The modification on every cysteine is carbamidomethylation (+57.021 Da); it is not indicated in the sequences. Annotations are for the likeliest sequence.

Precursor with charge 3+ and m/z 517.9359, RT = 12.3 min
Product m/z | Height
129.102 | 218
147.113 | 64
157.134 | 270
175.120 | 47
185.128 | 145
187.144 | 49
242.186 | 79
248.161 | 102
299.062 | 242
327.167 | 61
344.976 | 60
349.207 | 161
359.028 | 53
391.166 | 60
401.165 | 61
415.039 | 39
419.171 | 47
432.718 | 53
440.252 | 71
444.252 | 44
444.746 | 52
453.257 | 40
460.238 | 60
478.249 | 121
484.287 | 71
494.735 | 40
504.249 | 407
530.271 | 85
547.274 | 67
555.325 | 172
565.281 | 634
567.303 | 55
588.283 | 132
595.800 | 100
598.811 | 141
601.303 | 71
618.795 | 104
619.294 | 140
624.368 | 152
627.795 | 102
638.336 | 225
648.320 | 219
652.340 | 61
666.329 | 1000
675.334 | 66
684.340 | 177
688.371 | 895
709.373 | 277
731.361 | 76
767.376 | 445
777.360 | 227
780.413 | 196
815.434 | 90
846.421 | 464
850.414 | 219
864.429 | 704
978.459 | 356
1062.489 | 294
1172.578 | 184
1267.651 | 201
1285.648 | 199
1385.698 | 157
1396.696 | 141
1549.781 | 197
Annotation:
y6+ 666.329
b6+ 688.371
y8+ 864.429
y5+ 565.281
y8-H2O+ 846.421
y7+ 767.376
internal-LKM[+15.9949]D 504.249
y10-CH4SO+ 1062.489
a2+ 157.134
y6-H2O+ 648.320
y1-H2O+ 129.102
y12++ 684.340
y3+ 349.207
b6-CH4SO+ 624.368
b2+ 185.128
y11-H2O++ isotope 619.294
y4+ 478.249
y11-H2O++ 618.795
y2+ 248.161
y11++ 627.795
y11-CH4SO++ 595.800
internal-LK 242.186
y5-H2O+ 547.274
y12-H2O++ 675.334
y1+ 147.113
y12-CH4SO++ 652.340
y4-H2O+ 460.238
internal-KM[+15.9949]D 391.166
y8++ 432.718
Candidate sequences:
1. ALLKM[+15.9949]DPTTSETTK [99%]
PTMs: oxidation on M5
Calculated mass: 1550.7862 Da
Precursor error: -0.2 ppm
Explained intensity: 63%
Backbone bonds with an ion: 10 of 13
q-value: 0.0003
Protein match: F-ATPase gamma subunit (CHLRE_15g635850v5, A0A2K3CWG2)
Position in protein: 132-145
Protein's organism: Chlamydomonas reinhardtii

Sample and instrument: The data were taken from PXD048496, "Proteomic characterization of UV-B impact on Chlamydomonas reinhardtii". The biological material was derived from Chlamydomonas reinhardtii. Experimental condition: material: cells, membrane-enriched pellet; treatment: control (UV-B blocked); time: 16 h; medium: High Salt Medium. Protein cleavage by trypsin. Acquired on Q Exactive HF.